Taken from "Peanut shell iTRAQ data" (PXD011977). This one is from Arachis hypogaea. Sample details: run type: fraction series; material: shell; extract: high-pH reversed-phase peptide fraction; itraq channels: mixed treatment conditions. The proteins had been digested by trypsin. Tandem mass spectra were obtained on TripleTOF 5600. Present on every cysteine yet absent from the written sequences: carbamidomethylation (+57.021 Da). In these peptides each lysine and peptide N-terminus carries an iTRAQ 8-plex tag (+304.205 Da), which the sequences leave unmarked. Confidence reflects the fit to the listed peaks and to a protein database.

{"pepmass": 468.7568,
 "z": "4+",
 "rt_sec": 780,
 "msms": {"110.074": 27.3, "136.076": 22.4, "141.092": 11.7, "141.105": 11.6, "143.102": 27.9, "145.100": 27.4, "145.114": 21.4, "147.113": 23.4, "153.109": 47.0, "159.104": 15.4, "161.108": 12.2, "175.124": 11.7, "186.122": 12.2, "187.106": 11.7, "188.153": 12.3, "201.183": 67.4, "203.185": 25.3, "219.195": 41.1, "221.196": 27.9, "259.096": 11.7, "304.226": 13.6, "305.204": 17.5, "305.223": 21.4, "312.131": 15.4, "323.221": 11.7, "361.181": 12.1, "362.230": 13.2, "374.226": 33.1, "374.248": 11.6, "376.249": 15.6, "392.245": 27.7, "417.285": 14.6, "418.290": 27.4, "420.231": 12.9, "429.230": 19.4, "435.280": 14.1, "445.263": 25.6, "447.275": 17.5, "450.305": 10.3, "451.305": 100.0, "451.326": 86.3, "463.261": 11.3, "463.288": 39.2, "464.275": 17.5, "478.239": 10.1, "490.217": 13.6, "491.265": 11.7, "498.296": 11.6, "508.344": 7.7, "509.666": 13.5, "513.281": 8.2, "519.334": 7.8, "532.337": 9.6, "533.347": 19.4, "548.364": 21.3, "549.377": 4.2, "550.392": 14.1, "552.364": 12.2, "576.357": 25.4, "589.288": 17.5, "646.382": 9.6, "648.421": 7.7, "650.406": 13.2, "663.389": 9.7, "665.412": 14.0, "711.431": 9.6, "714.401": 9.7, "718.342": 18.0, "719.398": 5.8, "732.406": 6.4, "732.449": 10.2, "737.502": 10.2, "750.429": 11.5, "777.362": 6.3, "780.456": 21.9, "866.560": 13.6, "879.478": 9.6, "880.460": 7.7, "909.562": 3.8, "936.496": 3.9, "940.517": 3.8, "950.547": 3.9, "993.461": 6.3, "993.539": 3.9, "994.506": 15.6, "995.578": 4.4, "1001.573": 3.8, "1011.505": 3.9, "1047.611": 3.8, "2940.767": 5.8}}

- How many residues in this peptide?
  It contains 12 residues.

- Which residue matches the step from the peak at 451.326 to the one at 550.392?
  Taking the difference yields 99.066, in agreement with valine (V), residue mass 99.068.

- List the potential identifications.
  SALSSENVDDVK (0.99)

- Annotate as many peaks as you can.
  - b(1), 392.25
- a(2), 435.28
- b(2)-H2O, 445.26
- y(1), 451.33
- b(2), 463.29
- a(3), 548.36
- y(2), 550.39
- b(3), 576.36
- b(4), 663.39
- y(3), 665.41
- b(5)-H2O, 732.41
- b(5), 750.43
- y(4), 780.46
- b(6), 879.48
- y(6), 993.54

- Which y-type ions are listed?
  y1, y2, y3, y4 and y6.